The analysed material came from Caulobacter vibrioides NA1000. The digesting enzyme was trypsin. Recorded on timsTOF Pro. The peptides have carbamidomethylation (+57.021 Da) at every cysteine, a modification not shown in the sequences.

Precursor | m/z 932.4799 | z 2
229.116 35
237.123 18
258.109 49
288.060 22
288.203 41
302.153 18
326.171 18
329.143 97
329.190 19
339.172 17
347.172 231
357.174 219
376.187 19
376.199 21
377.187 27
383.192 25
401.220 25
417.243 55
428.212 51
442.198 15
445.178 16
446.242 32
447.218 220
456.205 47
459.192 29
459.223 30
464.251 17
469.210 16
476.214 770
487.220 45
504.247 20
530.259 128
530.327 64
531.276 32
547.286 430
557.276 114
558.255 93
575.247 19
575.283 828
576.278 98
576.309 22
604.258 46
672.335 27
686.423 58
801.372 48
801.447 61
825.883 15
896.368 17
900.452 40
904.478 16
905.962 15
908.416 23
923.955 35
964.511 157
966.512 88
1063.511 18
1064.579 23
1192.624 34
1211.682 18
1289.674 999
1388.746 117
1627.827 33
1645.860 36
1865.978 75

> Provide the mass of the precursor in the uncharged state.
Evaluating 2 × (m/z − 1.00728) gives 1862.945 Da.

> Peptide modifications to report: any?
The answer is no.

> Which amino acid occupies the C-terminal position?
R = arginine.

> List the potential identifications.
1. FAQEVPEVYDGVIEIR | 99%

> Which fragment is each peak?
258.109 QE internal, 288.203 y2, 326.171 EVP internal, 347.172 b3, 417.243 y3, 428.212 AQEV internal, 459.192 b4-NH3, 476.214 b4, 530.327 y4, 547.286 a5, 557.276 b5-H2O, 558.255 b5-NH3, 575.283 b5, 604.258 PEVYD internal, 672.335 b6, 686.423 y6, 801.372 b7, 801.447 y7, 900.452 b8, 964.511 y8, 1063.511 b9, 1192.624 y10, 1289.674 y11, 1388.746 y12, 1627.827 y14-H2O, 1645.860 y14

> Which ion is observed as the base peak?
The annotation at m/z 1289.674 is y11, which stands for the last 11 residues (PEVYDGVIEIR), charge 1+.